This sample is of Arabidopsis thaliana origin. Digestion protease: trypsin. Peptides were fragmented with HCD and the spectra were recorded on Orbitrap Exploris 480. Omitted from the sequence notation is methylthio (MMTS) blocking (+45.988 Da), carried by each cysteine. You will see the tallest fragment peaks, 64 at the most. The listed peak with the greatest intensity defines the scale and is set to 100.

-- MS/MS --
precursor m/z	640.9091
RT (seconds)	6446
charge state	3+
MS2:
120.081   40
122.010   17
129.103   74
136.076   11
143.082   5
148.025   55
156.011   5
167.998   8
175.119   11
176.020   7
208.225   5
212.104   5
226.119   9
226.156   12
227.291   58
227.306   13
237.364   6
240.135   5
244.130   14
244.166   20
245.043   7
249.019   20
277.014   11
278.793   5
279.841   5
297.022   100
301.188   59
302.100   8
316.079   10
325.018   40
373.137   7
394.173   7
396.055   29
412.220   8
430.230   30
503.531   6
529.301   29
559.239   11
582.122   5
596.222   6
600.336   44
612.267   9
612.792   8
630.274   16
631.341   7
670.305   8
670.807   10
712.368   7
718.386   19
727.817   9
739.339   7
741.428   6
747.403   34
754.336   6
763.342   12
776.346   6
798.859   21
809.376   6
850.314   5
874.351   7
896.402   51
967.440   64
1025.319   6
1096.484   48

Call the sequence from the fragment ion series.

With a charge of 3+, the precursor at m/z 640.9091 amounts to 1919.705 Da as a neutral molecule.

In the y series, reading runs from the C-terminus and begins at water plus a proton (19.018):
y2 244.166: +225.148 = a gap (could be K + P, in either order)
y3 301.188: +57.022 = G
y4 430.230: +129.042 = E
y5 529.301: +99.071 = V
y6 600.336: +71.035 = A
y7 747.403: +147.067 = F
y8 896.402: +148.999 = C(+45.99)
y9 967.440: +71.038 = A
y10 1096.484: +129.044 = E
Step from the last y ion to MH+: 824.23 = a gap that this step does not resolve

The b-ion series, read from the N-terminus, with a start of 1.007 (one proton):
b1 176.020: +175.013 = C(+45.99) with the terminal +26.02
b2 325.018: +148.998 = C(+45.99)
b3 396.055: +71.037 = A
b 582.122: +186.067 = a gap (could be W, or A + D, or E + G, in either order)
b 1025.319: +443.197 = a gap that this step does not resolve

Between the cleavages of b 582.122 and y 1096.484, by the precursor mass: 243.11 = a gap (could be D + K, or G + W, or R + S, in either order)

That gives (+26.02)-CCA[gap 186.067][gap 243.11]EACFAVEG[gap 225.148]; these steps do not settle the rest.

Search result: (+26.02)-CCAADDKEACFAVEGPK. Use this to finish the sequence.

AD accounts for the 186.067 gap (calc. 186.064).
DK accounts for the 243.11 gap (calc. 243.122).
PK accounts for the 225.148 gap (calc. 225.148).
Total: 1919.705 Da calculated, 1919.705 Da from the precursor.

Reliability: 0.90
Assignments: 120.081 [imm F], 129.103 [y1-18], 143.082 [internal-AA], 148.025 [a1], 176.020 [b1], 226.156 [y2-18], 244.130 [internal-DK], 244.166 [y2], 297.022 [a2], 301.188 [y3], 302.100 [internal-ADD], 325.018 [b2], 373.137 [internal-AADD], 396.055 [b3], 412.220 [y4-18], 430.230 [y4], 529.301 [y5], 582.122 [b5], 600.336 [y6], 612.792 [y11^2], 670.305 [y12^2], 670.807 [y12^2 13C], 727.817 [y13^2], 747.403 [y7], 754.336 [y14-18^2], 763.342 [y14^2], 798.859 [y15^2], 896.402 [y8], 967.440 [y9], 1025.319 [b9], 1096.484 [y10]